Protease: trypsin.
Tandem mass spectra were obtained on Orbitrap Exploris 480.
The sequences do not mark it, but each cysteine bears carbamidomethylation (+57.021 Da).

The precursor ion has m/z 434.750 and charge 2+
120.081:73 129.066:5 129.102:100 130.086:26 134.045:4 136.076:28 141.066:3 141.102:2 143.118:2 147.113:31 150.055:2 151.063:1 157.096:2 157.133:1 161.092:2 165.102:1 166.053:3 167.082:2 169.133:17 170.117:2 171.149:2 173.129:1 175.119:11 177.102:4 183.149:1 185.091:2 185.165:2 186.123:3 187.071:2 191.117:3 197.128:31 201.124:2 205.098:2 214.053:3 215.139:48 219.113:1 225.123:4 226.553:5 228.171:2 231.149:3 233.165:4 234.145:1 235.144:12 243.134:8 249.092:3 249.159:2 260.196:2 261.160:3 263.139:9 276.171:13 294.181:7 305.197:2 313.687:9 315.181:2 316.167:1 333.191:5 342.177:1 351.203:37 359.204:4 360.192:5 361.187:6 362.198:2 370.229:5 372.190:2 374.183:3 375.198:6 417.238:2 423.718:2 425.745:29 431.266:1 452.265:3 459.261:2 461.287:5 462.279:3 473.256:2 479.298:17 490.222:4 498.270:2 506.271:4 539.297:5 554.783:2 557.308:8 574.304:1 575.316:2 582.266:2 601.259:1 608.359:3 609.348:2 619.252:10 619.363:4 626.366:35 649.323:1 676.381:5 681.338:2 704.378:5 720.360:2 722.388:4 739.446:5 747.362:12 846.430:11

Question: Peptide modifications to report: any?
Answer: No modification to report.

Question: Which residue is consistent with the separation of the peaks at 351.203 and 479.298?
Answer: That is a gap of 128.095, so it matches lysine (K) (residue mass 128.095).

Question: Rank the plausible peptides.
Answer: ELFKGFK - confident, 99%

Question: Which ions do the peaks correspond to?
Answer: imm(F) at 120.081 | y1-H2O at 129.102 | y1-NH3 at 130.086 | y1 at 147.113 | int(GF-CO) at 177.102 | int(KG) at 186.123 | int(GF) at 205.098 | a2 at 215.139 | b2-H2O at 225.123 | int(LF-CO) at 233.165 | b2 at 243.134 | int(LF) at 261.160 | y2-H2O at 276.171 | y2 at 294.181 | y5^2 at 313.687 | y3-H2O at 333.191 | y3 at 351.203 | y6^2 at 370.229 | b3-H2O at 372.190 | parent-H2O^2 at 425.745 | y4-H2O at 461.287 | y4 at 479.298 | b5-H2O at 557.308 | b5 at 575.316 | y5 at 626.366 | b6-H2O at 704.378 | b6 at 722.388 | y6 at 739.446

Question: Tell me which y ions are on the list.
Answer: y1, y2, y3, y4, y5 and y6.